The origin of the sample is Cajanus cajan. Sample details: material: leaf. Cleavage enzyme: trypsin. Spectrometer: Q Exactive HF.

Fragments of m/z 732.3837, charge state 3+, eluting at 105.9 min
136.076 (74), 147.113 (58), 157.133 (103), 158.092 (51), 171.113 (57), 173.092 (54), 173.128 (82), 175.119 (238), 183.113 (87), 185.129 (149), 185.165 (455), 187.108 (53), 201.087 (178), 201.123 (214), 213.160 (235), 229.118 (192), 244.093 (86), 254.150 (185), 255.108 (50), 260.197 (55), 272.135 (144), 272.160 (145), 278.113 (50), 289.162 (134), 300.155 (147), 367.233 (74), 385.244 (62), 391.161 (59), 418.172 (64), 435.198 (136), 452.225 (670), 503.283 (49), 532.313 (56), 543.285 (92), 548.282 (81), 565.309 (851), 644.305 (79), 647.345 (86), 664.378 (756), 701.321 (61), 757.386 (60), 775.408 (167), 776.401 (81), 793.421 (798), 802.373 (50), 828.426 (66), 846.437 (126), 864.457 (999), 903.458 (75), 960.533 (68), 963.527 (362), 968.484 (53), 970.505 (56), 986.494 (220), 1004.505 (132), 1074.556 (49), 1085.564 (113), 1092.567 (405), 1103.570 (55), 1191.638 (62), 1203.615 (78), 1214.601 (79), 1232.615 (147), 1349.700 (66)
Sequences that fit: {"LASLFDQAGTVEVAEVIYNR": "99%"}
Elemental formula: C98H155N25O32
Calculated mass: 2194.1270 Da
Bonds covered: 17 of 19
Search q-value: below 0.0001
Residues whose order the peaks leave open: L1-A2, Q7-A8
Interpreted peaks: 136.076 Y immonium; 157.133 a2; 158.092 y1-NH3; 171.113 int(VA); 173.092 int(AE-CO); 173.128 int(SL-CO); 175.119 y1; 183.113 int(SL-H2O); 185.129 b2; 185.165 int(VI-CO); 201.087 int(AE); 201.123 int(SL); 213.160 int(VI); 229.118 int(VE); 244.093 int(DQ); 254.150 b3-H2O; 272.135 y2-NH3; 272.160 b3; 278.113 int(YN); 289.162 y2; 300.155 int(EVA); 367.233 b4-H2O; 385.244 b4; 391.161 int(FDQ); 435.198 y3-NH3; 452.225 y3; 532.313 b5; 548.282 y4-NH3; 565.309 y4; 647.345 b6; 664.378 y5; 757.386 b7-H2O; 776.401 y6-NH3; 793.421 y6; 828.426 b8-H2O; 846.437 b8; 864.457 y7; 903.458 b9; 963.527 y8; 986.494 b10-H2O; 1004.505 b10; 1074.556 y9-H2O; 1085.564 b11-H2O; 1092.567 y9; 1103.570 b11; 1191.638 y10; 1214.601 b12-H2O; 1232.615 b12; 1349.700 y12